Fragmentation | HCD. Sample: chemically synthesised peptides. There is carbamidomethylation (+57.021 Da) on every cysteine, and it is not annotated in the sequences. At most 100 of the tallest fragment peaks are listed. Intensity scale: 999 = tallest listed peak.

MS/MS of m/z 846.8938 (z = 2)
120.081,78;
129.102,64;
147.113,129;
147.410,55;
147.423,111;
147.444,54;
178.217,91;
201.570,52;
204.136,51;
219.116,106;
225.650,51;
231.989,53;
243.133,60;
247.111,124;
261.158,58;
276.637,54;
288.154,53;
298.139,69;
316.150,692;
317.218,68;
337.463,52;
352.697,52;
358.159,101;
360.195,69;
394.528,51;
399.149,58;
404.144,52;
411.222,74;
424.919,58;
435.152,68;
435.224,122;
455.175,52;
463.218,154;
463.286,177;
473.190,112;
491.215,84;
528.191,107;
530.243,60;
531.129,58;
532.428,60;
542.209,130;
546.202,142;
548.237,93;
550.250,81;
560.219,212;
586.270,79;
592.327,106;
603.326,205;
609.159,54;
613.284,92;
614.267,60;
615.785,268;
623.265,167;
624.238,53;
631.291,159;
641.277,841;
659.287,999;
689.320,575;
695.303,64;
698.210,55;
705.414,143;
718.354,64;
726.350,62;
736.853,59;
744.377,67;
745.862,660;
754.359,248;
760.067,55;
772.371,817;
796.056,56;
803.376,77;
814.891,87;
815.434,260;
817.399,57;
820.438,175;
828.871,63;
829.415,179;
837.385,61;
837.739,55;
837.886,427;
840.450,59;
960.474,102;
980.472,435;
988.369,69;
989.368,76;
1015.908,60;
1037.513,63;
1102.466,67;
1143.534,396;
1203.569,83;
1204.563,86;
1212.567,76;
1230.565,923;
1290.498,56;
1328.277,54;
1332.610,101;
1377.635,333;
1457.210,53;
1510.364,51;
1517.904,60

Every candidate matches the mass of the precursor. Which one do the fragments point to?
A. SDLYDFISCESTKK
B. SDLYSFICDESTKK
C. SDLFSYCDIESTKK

SDLFSYCDIESTKK, choice C. In terms of matched b and y ions, the counts are 8 for A, 9 for B and 17 for C.

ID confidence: confident, 99%
Marked peaks: 1230.565 = y10; 316.150 = b3; 745.862 = y12²⁺; 689.320 = y11²⁺; 980.472 = y8; 837.886 = p-H2O²⁺; 1143.534 = y9; 1377.635 = y11; 615.785 = y10²⁺; 463.286 = y4; 820.438 = y7; 463.218 = b4; 705.414 = y6; 147.113 = y1; 435.224 = a4; 592.327 = y5; 358.159 = int. DIE; 550.250 = b5; 120.081 = immonium F; 803.376 = y13²⁺; 989.368 = b8 iso1; 988.369 = b8; 298.139 = b3-H2O; 695.303 = b6-H2O; 129.102 = y1-H2O; 243.133 = int. IE; 736.853 = y12-H2O²⁺; 261.158 = int. LF; 288.154 = a3